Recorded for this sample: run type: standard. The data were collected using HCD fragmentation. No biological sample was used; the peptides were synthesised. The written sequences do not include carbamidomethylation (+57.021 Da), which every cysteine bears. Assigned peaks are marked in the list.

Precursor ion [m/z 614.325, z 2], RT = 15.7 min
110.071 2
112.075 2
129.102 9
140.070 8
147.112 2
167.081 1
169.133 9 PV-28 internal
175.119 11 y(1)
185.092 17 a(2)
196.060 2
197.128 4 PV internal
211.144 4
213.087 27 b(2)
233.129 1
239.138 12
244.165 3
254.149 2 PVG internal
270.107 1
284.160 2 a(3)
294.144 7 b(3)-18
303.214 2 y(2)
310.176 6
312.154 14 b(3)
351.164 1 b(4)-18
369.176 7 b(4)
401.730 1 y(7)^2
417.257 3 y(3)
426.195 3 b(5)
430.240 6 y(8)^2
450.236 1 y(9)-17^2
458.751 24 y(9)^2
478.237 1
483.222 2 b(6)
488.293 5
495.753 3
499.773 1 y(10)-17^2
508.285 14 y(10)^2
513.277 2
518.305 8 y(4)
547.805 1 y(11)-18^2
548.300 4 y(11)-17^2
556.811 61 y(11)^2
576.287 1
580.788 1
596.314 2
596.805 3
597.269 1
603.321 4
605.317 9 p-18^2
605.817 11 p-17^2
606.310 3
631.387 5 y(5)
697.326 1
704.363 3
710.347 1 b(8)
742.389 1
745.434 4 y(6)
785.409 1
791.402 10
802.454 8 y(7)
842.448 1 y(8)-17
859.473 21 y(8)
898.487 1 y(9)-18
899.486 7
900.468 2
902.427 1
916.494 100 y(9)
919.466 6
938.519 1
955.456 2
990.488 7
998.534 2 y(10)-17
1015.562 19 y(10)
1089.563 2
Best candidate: DPVGGGNLTNKR - 0.99
Elemental formula: C50H86N18O18 | Theoretical neutral mass: 1226.6367 Da | Explained intensity: 77% | Precursor neutral mass: 1226.635 Da | Stretches of unproven order: none